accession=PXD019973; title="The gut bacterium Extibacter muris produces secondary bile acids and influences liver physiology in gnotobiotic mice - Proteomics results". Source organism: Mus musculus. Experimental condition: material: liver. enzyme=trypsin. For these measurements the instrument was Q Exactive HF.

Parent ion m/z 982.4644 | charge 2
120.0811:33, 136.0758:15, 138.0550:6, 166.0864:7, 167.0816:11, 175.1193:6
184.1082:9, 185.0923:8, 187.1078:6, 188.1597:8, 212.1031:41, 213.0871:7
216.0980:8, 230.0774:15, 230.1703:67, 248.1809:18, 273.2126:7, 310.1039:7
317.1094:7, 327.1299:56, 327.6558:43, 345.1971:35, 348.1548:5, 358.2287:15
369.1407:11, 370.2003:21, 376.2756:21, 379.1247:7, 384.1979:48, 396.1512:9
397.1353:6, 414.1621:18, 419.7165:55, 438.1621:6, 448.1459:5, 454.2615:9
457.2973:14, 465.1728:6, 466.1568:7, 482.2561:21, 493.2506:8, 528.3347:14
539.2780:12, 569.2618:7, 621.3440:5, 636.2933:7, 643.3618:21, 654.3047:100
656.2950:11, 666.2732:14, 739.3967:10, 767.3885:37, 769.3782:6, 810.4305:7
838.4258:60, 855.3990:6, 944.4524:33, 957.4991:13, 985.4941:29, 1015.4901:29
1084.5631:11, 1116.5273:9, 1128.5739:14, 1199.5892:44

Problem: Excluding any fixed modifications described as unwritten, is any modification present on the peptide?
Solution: Yes, a TMT 6/10/11-plex tag on the N-terminus.

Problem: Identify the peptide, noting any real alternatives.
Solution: [TMT6plex]-DHGDLAFVDVPNDSSF [firm]

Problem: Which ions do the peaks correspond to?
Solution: b4 = 654.3047, intact tag = 230.1703, b6 = 838.4258, internal PND = 327.1299, b9 = 1199.5892, b5 = 767.3885, b1 = 345.1971, immonium F = 120.0811, b7 = 985.4941, b2 = 482.2561, internal PNDS = 414.1621, y6 = 666.2732, a7 = 957.4991, b3 = 539.2780, b8 = 1084.5631, a5 = 739.3967, a2 = 454.2615, y1 = 166.0864, a6 = 810.4305, b4-H2O = 636.2933, internal NDS = 317.1094

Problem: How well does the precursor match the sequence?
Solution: Error -1.0 ppm vs. calculated m/z 982.4654.